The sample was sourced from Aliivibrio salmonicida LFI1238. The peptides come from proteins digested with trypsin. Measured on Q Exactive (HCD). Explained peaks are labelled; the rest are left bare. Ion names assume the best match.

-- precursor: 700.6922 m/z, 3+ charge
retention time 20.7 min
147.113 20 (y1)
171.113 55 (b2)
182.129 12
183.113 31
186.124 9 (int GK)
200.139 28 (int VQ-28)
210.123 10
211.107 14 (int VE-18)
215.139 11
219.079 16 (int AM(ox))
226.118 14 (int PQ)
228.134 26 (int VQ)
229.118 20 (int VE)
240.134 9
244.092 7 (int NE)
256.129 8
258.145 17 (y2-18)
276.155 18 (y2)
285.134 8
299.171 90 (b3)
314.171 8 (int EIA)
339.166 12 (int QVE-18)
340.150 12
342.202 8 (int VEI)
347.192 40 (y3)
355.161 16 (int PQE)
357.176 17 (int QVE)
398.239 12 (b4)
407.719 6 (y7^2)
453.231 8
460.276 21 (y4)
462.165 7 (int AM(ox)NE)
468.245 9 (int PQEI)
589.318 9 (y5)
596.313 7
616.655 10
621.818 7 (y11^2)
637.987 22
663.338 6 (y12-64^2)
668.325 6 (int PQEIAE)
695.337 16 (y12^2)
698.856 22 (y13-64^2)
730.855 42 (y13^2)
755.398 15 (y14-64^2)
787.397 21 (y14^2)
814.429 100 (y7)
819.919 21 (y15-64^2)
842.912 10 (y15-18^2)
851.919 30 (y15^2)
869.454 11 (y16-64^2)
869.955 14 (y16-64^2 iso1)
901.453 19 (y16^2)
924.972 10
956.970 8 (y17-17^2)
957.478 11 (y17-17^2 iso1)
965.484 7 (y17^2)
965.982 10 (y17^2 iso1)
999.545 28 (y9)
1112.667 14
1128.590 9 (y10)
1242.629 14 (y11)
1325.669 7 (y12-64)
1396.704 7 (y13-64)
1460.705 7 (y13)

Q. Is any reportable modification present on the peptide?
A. Yes, modified as follows: oxidation on M8.

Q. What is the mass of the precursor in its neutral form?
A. The expression (m/z − 1.00728) × 3 evaluates to 2099.055 Da.

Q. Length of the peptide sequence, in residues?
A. Residue count: 19.

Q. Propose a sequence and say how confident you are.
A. AVQVEIAM(ox)NEGKPQEIAEK, very strong, 99%

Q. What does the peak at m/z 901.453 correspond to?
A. What appears at m/z 901.453 is y16^2, namely the last 16 residues (VEIAMNEGKPQEIAEK), charge 2+.

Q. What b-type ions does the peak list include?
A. b2, b3 and b4.